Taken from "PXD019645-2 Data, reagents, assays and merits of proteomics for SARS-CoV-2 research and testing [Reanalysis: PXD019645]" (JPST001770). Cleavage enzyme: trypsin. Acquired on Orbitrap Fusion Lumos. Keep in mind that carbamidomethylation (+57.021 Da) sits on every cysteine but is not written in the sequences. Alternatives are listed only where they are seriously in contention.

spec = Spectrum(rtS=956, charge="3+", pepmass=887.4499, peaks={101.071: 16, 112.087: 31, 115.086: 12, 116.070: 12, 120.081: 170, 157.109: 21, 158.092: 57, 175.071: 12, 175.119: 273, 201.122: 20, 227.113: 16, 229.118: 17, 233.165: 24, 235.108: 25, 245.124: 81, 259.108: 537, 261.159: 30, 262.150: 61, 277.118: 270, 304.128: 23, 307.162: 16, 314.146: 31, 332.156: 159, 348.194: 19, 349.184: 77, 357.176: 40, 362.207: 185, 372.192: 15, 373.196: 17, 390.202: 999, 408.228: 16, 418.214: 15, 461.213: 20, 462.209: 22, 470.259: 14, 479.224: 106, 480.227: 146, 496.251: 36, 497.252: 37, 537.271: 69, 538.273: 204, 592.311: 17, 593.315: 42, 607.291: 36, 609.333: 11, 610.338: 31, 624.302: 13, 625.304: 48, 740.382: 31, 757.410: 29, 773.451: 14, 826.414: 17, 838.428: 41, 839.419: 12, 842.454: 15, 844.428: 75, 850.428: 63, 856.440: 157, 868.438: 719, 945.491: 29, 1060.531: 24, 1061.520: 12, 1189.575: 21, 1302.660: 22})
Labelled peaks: none
Candidate: no peptide assigned
Observed mass: 2659.328 Da